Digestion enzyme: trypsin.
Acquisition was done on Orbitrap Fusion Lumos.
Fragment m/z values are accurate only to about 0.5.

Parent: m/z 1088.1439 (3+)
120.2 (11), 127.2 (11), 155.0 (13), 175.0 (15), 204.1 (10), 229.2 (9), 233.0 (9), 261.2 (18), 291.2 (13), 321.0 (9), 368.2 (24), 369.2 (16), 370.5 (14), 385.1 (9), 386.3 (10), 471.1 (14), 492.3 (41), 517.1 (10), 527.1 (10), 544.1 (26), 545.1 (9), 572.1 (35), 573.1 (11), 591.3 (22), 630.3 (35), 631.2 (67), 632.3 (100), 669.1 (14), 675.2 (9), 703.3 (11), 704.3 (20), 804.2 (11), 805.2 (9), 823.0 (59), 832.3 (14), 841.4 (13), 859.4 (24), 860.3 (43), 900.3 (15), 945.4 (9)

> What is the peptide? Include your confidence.
C(cam)C(cam)NHPYLFDGAEPGPPYTTDEHIVSNSGK, high, 99%

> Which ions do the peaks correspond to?
120.2 Imm-F, 204.1 y2+, 291.2 y3+, 321.0 b2+, 492.3 y5+, 544.1 a4+, 572.1 b4+, 573.1 b4+ iso1, 591.3 y6+, 669.1 b5+, 704.3 y7+, 823.0 y15++, 832.3 b6+, 841.4 y8+, 900.3 y17++, 945.4 b7+

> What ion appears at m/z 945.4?
m/z 945.4 is identified as b7+, representing the first 7 residues (CCNHPYL), charge 1+.

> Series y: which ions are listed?
y2, y3, y5, y6, y7, y8, y15 and y17.